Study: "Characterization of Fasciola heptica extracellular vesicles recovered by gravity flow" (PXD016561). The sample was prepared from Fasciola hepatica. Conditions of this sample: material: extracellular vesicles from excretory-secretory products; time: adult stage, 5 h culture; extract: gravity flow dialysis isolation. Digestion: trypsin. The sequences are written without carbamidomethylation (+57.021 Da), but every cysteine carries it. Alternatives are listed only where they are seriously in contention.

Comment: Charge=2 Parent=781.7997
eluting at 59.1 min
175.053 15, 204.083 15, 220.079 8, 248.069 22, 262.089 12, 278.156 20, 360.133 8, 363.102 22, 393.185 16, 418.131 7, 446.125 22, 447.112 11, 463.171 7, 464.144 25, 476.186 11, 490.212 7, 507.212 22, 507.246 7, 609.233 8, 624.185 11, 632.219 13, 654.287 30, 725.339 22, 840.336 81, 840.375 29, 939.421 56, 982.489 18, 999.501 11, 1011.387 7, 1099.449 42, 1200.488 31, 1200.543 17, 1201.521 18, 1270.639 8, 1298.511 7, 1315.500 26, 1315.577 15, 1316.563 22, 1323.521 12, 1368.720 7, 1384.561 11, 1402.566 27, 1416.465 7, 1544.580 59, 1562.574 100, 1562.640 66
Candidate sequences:
* CSDTCVDAFNDMK [0.99]
PTMs: only the fixed ones | Elemental formula: C61H95N17O25S3 | Calculated mass: 1561.5847 Da | Bond coverage: 10 of 12 | Protein: Cofilin actophorin (D915_000499, A0A4E0RNT7) | Protein positions: 7-19 | Order not fixed by the main ion series: V6-D7, F9-N10
Fragment matches:
| m/z | ion |
|---|---|
| 220.079 | a2 |
| 248.069 | b2 |
| 278.156 | y2 |
| 363.102 | b3 |
| 393.185 | y3 |
| 464.144 | b4 |
| 624.185 | b5 |
| 654.287 | y5 |
| 725.339 | y6 |
| 939.421 | y8 |
| 1099.449 | y9 |
| 1200.488 | y10 |
| 1298.511 | y11-NH3 |
| 1384.561 | y12-H2O |
| 1402.566 | y12 |
| 1416.465 | b12 |